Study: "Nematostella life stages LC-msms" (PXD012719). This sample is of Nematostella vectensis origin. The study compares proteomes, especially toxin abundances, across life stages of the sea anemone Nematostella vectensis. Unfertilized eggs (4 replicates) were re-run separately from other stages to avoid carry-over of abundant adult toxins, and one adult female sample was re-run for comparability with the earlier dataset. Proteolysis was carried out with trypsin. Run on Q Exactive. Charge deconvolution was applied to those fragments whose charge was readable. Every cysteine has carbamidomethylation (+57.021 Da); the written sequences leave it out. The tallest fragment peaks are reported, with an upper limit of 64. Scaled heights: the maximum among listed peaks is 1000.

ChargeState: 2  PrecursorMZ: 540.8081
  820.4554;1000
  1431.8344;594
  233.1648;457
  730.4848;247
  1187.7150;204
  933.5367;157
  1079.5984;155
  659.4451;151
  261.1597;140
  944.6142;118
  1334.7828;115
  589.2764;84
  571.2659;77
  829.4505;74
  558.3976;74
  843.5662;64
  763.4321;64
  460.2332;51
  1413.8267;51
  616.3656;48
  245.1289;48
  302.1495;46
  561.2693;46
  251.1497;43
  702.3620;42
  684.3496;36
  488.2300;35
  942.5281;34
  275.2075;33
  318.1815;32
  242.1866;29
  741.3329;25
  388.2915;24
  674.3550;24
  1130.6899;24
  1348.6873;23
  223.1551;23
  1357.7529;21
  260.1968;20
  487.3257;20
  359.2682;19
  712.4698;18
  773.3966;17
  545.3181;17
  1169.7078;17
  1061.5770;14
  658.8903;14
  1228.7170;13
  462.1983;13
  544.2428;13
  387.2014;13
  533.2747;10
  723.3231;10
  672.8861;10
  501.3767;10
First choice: FLGFEQVLK
Assignment confidence: 99%
PTMs: none; Molecular formula: C53H81N11O13; Theoretical neutral mass: 1079.6015 Da; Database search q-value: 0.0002; Stretches of unproven order: L8-K9
Interpreted peaks:
- 233.1648: a(2)
- 242.1866: y(2)-H2O
- 260.1968: y(2)
- 261.1597: b(2)
- 318.1815: b(3)
- 359.2682: y(3)
- 462.1983: internal GFEQ
- 487.3257: y(4)
- 616.3656: y(5)
- 763.4321: y(6)
- 820.4554: y(7)
- 933.5367: y(8)